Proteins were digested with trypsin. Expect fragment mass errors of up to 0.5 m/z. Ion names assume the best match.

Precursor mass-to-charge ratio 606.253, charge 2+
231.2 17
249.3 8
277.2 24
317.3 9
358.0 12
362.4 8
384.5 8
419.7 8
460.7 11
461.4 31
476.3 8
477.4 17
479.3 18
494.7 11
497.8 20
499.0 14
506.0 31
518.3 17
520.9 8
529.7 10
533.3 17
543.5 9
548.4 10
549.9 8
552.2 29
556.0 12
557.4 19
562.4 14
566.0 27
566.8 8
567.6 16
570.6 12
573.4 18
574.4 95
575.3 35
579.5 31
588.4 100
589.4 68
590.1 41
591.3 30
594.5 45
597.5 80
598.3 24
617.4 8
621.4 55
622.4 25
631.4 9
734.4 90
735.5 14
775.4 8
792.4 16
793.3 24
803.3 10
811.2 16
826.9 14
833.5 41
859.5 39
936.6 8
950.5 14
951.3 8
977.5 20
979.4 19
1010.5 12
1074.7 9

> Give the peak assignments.
b5 at 477.4, b6-H2O at 573.4, precursor-H2O^2+ at 597.5, y5 at 621.4, y5 iso1 at 622.4, y7-NH3 or a8 at 775.4, y7 at 792.4, b8 at 803.3, b9 at 950.5, b9 iso1 at 951.3, y9 at 977.5

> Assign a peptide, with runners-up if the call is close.
M(ox)SGQGNPDFDK (99%)